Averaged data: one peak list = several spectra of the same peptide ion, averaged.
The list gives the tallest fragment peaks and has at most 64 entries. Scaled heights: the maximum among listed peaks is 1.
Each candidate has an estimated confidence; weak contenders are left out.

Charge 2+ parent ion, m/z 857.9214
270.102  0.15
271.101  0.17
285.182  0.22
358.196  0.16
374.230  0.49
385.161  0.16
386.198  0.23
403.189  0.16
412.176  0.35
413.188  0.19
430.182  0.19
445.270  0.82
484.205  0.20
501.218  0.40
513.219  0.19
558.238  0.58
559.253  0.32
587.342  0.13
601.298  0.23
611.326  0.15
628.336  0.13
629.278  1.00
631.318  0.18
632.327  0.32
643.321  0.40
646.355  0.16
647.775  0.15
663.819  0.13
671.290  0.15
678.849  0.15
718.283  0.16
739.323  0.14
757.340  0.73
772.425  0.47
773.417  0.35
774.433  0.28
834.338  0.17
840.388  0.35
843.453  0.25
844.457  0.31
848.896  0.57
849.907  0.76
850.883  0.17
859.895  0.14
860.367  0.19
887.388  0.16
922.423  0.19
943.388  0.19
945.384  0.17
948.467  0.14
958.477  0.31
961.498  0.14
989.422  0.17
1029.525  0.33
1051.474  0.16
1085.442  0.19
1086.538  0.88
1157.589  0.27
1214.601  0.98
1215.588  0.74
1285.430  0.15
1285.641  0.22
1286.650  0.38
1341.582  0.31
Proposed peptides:
#1 AADTAAGAGADAGQAAAVQK (prob. 99%)
Elemental formula: C69H115N23O28
Bond coverage: 12 of 19
Explained peaks:
270.102  0.15 (?)
271.101  0.17 (?)
285.182  0.22 (?)
358.196  0.16 (?)
374.230  0.49 (y3)
385.161  0.16 (?)
386.198  0.23 (?)
403.189  0.16 (?)
412.176  0.35 (b5-18)
413.188  0.19 (?)
430.182  0.19 (b5)
445.270  0.82 (y4)
484.205  0.20 (?)
501.218  0.40 (b6)
513.219  0.19 (?)
558.238  0.58 (b7)
559.253  0.32 (?)
587.342  0.13 (y6)
601.298  0.23 (?)
611.326  0.15 (?)
628.336  0.13 (?)
629.278  1.00 (b8)
631.318  0.18 (?)
632.327  0.32 (?)
643.321  0.40 (y15(2+))
646.355  0.16 (?)
647.775  0.15 (?)
663.819  0.13 (?)
671.290  0.15 (?)
678.849  0.15 (y16(2+))
718.283  0.16 (?)
739.323  0.14 (b10-18)
757.340  0.73 (b10)
772.425  0.47 (y8)
773.417  0.35 (y8+i)
774.433  0.28 (y8+2i)
834.338  0.17 (?)
840.388  0.35 (?)
843.453  0.25 (y9)
844.457  0.31 (?)
848.896  0.57 (parent-18(2+))
849.907  0.76 (?)
850.883  0.17 (?)
859.895  0.14 (?)
860.367  0.19 (?)
887.388  0.16 (?)
922.423  0.19 (?)
943.388  0.19 (b12)
945.384  0.17 (?)
948.467  0.14 (?)
958.477  0.31 (y10)
961.498  0.14 (?)
989.422  0.17 (?)
1029.525  0.33 (y11)
1051.474  0.16 (?)
1085.442  0.19 (?)
1086.538  0.88 (y12)
1157.589  0.27 (y13)
1214.601  0.98 (y14)
1215.588  0.74 (y14+i)
1285.430  0.15 (?)
1285.641  0.22 (y15)
1286.650  0.38 (?)
1341.582  0.31 (b17)

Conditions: Sample: Zea mays. Peptides were fragmented with CID.